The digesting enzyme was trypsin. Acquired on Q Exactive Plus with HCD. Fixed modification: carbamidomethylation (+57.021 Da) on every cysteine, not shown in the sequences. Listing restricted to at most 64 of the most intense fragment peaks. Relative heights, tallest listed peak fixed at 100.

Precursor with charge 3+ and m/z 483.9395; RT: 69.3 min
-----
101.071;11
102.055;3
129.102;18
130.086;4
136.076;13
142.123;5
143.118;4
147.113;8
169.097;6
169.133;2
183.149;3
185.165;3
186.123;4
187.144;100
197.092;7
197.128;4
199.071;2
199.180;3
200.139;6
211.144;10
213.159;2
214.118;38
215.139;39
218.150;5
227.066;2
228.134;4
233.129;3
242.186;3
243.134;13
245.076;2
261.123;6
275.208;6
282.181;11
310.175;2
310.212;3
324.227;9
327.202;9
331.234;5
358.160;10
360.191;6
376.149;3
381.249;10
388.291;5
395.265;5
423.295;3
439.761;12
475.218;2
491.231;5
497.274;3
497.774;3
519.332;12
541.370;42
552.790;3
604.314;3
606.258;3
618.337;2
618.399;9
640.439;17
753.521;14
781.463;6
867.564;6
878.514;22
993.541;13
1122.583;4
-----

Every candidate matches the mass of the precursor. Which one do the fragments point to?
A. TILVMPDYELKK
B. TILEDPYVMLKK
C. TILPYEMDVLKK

B

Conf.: confident
Interpreted peaks: 102.055 is imm. E, 129.102 is y1-H2O, 130.086 is y1-NH3, 136.076 is imm. Y, 147.113 is y1, 187.144 is a2, 197.128 is b2-H2O, 215.139 is b2, 227.066 is internal-ED-H2O, 233.129 is internal-PY-CO, 242.186 is internal-LK, 243.134 is internal-LE, 245.076 is internal-ED, 261.123 is internal-PY, 275.208 is y2, 310.212 is b3-H2O, 358.160 is internal-LED, 360.191 is internal-PYV, 376.149 is internal-DPY, 388.291 is y3, 439.761 is y7^2, 475.218 is internal-DPYV, 491.231 is internal-PYVM, 497.274 is y8^2, 497.774 is y8^2+i, 519.332 is y4, 552.790 is y9-H2O^2, 604.314 is internal-PYVML, 618.337 is y10^2, 618.399 is y5, 781.463 is y6, 878.514 is y7, 993.541 is y8, 1122.583 is y9